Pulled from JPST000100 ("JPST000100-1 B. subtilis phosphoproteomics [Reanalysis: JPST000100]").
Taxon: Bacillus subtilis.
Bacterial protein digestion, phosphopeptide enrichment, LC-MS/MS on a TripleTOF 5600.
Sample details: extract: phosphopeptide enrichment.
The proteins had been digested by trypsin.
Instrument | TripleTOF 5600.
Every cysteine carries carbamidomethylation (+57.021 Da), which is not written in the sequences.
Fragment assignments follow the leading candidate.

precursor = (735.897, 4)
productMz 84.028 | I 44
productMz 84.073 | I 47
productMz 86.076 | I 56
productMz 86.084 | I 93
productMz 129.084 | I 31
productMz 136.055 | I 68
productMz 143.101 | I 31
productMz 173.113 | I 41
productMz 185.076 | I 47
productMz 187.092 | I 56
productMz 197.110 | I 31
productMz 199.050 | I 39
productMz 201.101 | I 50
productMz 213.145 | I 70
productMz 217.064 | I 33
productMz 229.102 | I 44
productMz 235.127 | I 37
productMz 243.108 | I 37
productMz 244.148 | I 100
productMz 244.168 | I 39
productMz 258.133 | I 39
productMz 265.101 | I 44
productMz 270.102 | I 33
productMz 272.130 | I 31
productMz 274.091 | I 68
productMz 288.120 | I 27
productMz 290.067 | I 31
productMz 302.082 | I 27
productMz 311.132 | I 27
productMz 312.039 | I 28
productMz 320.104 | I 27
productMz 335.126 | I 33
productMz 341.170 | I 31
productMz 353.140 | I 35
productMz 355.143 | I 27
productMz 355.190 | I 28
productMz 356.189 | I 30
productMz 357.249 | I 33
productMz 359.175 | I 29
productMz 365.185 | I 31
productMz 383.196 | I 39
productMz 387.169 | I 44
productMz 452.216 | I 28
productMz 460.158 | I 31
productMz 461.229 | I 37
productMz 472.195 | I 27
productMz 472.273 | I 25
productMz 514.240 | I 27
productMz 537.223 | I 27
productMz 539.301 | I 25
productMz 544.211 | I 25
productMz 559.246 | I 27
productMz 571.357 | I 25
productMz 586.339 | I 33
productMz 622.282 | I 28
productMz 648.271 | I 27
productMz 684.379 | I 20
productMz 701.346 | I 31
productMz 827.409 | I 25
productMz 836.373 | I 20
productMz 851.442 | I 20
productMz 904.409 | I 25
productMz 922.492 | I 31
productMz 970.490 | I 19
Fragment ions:
y2 +PK	244.168
y3 +I	357.249
y4 +D	472.273
y8	922.492
b6	648.271
Suggested sequence: VACETSVTTGLVLVSGEITTSTYVDIPK (confidence 60%)
Neutral mass: 2939.559 Da